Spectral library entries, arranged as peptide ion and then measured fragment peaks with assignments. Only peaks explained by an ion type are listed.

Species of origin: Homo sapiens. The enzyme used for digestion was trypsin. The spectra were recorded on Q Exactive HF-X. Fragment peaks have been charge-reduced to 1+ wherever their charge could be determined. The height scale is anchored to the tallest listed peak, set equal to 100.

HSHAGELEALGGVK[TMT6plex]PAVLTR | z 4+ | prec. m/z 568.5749
102.0549	11	imm(E)
110.0712	48	imm(H)
158.0925	6	y1-NH3
169.0972	5	int(PA)
175.1190	24	y1
197.1284	3	int(LT-H2O)
209.1033	4	int(HA)
215.1390	5	int(LT)
217.1011	3	b4 2+
225.0983	5	b2
230.1703	53	tag ion
243.1339	5	int(EL)
245.6113	8	b5 2+
362.1573	5	b3
395.1669	4	int(HAGE)
433.1936	4	b4
571.3765	12	int(GGVK[TMT6plex])
591.2632	18	a6
601.2484	5	b6-H2O
619.2584	56	b6
656.4092	23	y6
704.3477	14	a7
732.3424	30	b7
833.3896	6	a8
843.3748	5	b8-H2O
861.3850	30	b8
932.4222	17	b9
1013.6669	10	y7
1112.7336	4	y8
1169.7571	17	y9
1226.7786	100	y10
1339.8629	32	y11
1410.8997	25	y12
1521.9326	4	y13-H2O
1539.9413	8	y13
Reliability: high, 99%

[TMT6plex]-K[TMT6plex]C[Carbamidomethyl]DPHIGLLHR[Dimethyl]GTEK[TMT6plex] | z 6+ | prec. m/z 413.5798
102.0548	2	imm(E)
110.0712	28	imm(H)
143.1178	2	int(IG-CO)
171.1126	1	int(IG)
207.1240	4	int(PH-CO)
223.1552	12	int(HI-CO)
230.1702	15	tag ion
235.1189	14	int(PH)
251.1478	10	int(HI)
284.1967	1	int(IGL)
308.1718	1	int(HIG)
348.2032	2	int(PHI)
376.2755	13	y1
405.2240	5	int(PHIG)
421.2551	4	int(HIGL)
487.3059	2	y2-H2O
505.3181	3	y2
518.3086	4	int(PHIGL)
559.4329	2	a1
606.3683	2	y3
645.3770	2	y4-H2O
663.3878	9	y4
719.4632	3	a2
747.4579	2	b2
847.5195	5	y5
862.4850	100	b3
959.5385	5	b4
966.5686	2	y6-H2O
984.5782	26	y6
1068.6014	8	a5
1096.5968	8	b5
1097.6620	11	y7
1249.7583	2	y9-H2O
1266.7041	2	b7
1267.7682	24	y9
1380.8539	6	y10
1517.9104	11	y11
1614.9634	3	y12
Reliability: fairly high, 90%

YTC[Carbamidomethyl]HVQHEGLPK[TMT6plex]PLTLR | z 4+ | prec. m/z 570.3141
101.0710	9	imm(Q)
102.0550	6	imm(E)
110.0714	100	imm(H)
133.0432	5	imm(C(cam))
136.0759	75	imm(Y)
158.0925	3	y1-NH3
175.1192	22	y1
209.1401	8	int(HV-CO)
230.1705	42	tag ion
237.1237	15	a2
237.1348	8	int(HV)
239.1139	3	int(HE-CO)
249.0985	8	int(HE-H2O)
265.1180	4	b2
267.1092	7	int(HE)
288.2036	3	y2
298.0971	15	int(C[Carbamidomethyl]H)
365.1929	3	int(HVQ)
389.2513	3	y3
397.1651	6	int(C[Carbamidomethyl]HV)
399.1446	9	int(TC[Carbamidomethyl]H)
455.3176	6	int(PK[TMT6plex])
498.2129	2	int(TC[Carbamidomethyl]HV)
599.3881	14	y5
789.3352	4	b6
898.4006	3	a7
926.3953	3	b7
1053.6998	79	y7
1112.4590	3	b9
1166.7847	4	y8
1223.8047	38	y9
1334.8350	5	y10-H2O
1352.8478	32	y10
1489.9073	27	y11
1600.9437	16	y12-NH3
1617.9670	12	y12
1717.0332	12	y13
1854.0939	11	y14
2014.1251	8	y15
2115.1731	6	y16
Reliability: high, 99%

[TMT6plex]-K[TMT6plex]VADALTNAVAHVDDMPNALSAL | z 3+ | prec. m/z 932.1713
110.0713	31	imm(H)
132.1019	8	y1
159.0765	15	int(SA)
173.1286	2	int(LS-CO)
181.1084	3	int(AH-CO)
183.1129	5	int(LS-H2O)
201.1234	3	int(LS)
203.1392	11	y2
209.1034	5	int(AH)
209.1398	2	int(HV-CO)
212.1030	2	int(PN)
230.1703	22	tag ion
237.1346	4	int(HV)
272.1608	2	y3-H2O
290.1713	2	y3
308.1718	4	int(VAH)
352.1611	3	int(HVD)
423.1990	2	int(AHVD)
467.1885	10	int(HVDD)
587.4280	5	b1
658.5020	2	a2
686.4971	4	b2
757.5341	3	b3
872.5608	35	b4
943.5979	12	b5
1028.6866	3	a6
1056.6821	10	b6
1157.7303	10	b7
1253.7633	5	b8-H2O
1271.7736	29	b8
1314.8159	4	a9
1342.8101	62	b9
1413.8866	4	a10
1441.8792	38	b10
1495.8951	3	b11-NH3
1512.9163	46	b11
1621.9790	11	a12
1649.9749	23	b12
1721.0472	2	a13
1749.0438	12	b13
1864.0695	12	b14
1961.0785	8	b15-H2O
1979.0983	100	b15
2082.1436	7	a16
2092.1255	2	b16-H2O
2110.1365	17	b16
2207.1929	4	b17
2304.2063	2	b18-NH3
Reliability: fairly high, 90%